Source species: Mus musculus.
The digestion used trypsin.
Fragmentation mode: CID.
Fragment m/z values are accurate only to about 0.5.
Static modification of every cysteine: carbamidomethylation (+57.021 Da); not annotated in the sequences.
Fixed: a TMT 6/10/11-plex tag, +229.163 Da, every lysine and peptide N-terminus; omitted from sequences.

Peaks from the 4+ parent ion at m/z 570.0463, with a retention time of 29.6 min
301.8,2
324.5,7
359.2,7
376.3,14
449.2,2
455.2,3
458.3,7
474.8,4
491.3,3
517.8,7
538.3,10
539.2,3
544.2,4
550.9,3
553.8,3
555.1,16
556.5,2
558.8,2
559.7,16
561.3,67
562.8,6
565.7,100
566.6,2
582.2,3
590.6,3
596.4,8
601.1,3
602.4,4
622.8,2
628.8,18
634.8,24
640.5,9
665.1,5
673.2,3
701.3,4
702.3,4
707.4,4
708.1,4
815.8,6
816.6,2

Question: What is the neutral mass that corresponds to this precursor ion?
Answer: The value is 2276.156 Da, the product of (m/z − 1.00728) and 4.

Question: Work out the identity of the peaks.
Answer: y(1) +K 376.3; y(2) +D 491.3; y(11)^3 559.7; y(13)^3 +SR 640.5; b(3) +ESR 602.4; b(13)-H2O^3 628.8; precursor-H2O^4 565.7

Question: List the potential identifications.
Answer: ESRPSEEREWDRDK
Estimated confidence: confident

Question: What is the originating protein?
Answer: Eukaryotic translation initiation factor 3 subunit A (Eif3a, P23116), residues 1155 to 1168.

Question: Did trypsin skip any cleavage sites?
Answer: 2 found, after R8 and R12.

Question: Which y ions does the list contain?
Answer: y1, y2, y11 and y13.

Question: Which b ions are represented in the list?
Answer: b3.